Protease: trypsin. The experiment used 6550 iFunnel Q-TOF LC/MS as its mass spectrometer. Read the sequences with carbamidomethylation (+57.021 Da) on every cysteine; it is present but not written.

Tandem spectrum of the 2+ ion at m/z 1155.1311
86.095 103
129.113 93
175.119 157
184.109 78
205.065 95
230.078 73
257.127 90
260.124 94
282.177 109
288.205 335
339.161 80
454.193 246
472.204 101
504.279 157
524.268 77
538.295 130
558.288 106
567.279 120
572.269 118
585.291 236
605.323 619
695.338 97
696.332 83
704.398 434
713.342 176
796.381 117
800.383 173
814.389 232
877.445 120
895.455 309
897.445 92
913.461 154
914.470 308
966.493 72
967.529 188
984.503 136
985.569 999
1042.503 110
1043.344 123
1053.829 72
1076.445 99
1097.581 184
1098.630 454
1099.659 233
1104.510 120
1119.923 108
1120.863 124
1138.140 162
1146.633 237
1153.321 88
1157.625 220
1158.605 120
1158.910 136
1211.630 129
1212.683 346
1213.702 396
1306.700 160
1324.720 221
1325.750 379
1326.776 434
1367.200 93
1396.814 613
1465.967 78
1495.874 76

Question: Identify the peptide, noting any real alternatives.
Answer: EIDGGLQTVALNLPAIVTTDLR (high, 99%)

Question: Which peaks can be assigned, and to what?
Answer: y9 985.57; y5 605.32; y13 1396.81; y10 1098.63; y6 704.40; y11 1212.68; y2 288.21; b9-H2O 895.46; b5-H2O 454.19; p-NH3²⁺ 1146.63; b6 585.29; b8 814.39; b13 1324.72; b11 1097.58; b7 713.34; b13-H2O 1306.70; y4 504.28; y1 175.12; b9 913.46; b10 984.50; b12 1211.63; b6-H2O 567.28; b8-H2O 796.38; Imm-L/I 86.10; b5 472.20; b7-H2O 695.34; Imm-R 129.11; b7-NH3 696.33; y14 1495.87; internal DGG 230.08; b10-H2O 966.49

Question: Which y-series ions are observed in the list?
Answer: y1, y2, y4, y5, y6, y9, y10, y11, y13 and y14.

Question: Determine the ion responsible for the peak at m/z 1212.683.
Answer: Identity of m/z 1212.683: y11 - the last 11 residues (NLPAIVTTDLR), charge 1+.

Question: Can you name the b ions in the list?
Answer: b5, b6, b7, b8, b9, b10, b11, b12 and b13.